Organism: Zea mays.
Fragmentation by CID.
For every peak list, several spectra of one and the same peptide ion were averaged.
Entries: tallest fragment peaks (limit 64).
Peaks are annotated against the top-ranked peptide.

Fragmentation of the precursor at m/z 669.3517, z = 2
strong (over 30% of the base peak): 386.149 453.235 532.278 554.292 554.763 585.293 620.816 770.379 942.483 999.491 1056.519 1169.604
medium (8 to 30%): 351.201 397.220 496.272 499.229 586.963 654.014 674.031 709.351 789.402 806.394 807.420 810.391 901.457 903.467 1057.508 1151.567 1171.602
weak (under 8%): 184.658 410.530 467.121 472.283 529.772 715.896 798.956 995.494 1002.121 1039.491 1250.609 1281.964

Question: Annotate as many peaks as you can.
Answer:
m/z 532.278: y4
m/z 770.379: y6
m/z 942.483: y8
m/z 999.491: y9
m/z 1056.519: y10
m/z 1169.604: y11
m/z 585.293: y11++
m/z 620.816: y12++
m/z 806.394: b9
m/z 903.467: b10
m/z 1039.491: y10-NH3
m/z 1151.567: y11-H2O
m/z 499.229: internal THPY
m/z 1057.508: y10 iso1

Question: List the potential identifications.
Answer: PALGGTATHPYPR
Match confidence: 99%

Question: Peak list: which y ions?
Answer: y4, y6, y8, y9, y10, y11 and y12.